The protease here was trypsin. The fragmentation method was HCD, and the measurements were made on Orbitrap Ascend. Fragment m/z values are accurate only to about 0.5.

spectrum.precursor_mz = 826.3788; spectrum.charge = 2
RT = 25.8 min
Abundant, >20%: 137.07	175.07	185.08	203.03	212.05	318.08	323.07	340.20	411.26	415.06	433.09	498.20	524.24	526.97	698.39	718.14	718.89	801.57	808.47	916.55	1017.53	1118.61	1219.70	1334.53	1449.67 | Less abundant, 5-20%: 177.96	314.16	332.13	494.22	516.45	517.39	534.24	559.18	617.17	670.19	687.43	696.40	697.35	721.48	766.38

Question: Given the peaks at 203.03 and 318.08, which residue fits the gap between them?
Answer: The observed gap, 115.05, agrees with the residue mass of aspartate (D), 115.03.

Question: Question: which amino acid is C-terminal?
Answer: K, that is, lysine.

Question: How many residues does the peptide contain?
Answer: Number of residues: 15.

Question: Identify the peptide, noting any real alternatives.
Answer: TTDDTTTDNYIAQGK[Label:13C(6)15N(2)] (0.99)

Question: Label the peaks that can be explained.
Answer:
137.07,y1-H2O
175.07,a2
185.08,b2-H2O
203.03,b2
212.05,y2
318.08,b3
323.07,y3-NH3
340.20,y3
411.26,y4
415.06,b4-H2O
433.09,b4
524.24,y5
534.24,b5
617.17,b6-H2O
687.43,y6
801.57,y7
916.55,y8
1017.53,y9
1118.61,y10
1219.70,y11
1334.53,y12
1449.67,y13

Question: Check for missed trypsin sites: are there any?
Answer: There are none.

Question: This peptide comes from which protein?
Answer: tRNA (guanine(27)-N(2))-dimethyltransferase (TRMT1L, Q7Z2T5), residues 595 to 609.

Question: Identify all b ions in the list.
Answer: b2, b3, b4 and b5.

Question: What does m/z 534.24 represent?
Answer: m/z 534.24 is due to b5, that is, the first 5 residues (TTDDT), charge 1+.